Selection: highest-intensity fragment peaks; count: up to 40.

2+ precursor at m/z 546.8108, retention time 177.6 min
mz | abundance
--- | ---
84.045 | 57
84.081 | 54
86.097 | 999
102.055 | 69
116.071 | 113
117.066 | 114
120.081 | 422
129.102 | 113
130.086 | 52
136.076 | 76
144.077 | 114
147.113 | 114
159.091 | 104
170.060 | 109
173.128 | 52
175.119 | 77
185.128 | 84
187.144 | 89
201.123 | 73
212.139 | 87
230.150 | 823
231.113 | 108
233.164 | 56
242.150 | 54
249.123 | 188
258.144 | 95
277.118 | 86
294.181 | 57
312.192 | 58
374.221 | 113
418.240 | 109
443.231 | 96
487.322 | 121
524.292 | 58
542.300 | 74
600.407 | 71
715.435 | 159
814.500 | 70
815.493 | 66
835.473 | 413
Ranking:
1. [Carbamidomethyl]-SIPTLMVFK - about even
Fragment ions: imm K-NH3 at 84.08, imm L/I at 86.10, a1 at 117.07, imm F at 120.08, y1-H2O at 129.10, y1-NH3 at 130.09, y1 at 147.11, a2 at 230.15, b2 at 258.14, y2 at 294.18, int IPT at 312.19, y7 2+ at 418.24, int PTLM at 443.23, y4 at 524.29, int PTLMV at 542.30, y7 at 835.47

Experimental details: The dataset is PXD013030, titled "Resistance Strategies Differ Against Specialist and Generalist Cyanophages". Sample details: organism: Synechococcus; treatment: uninfected. Proteolysis: trypsin. Instrument: Q Exactive, HCD.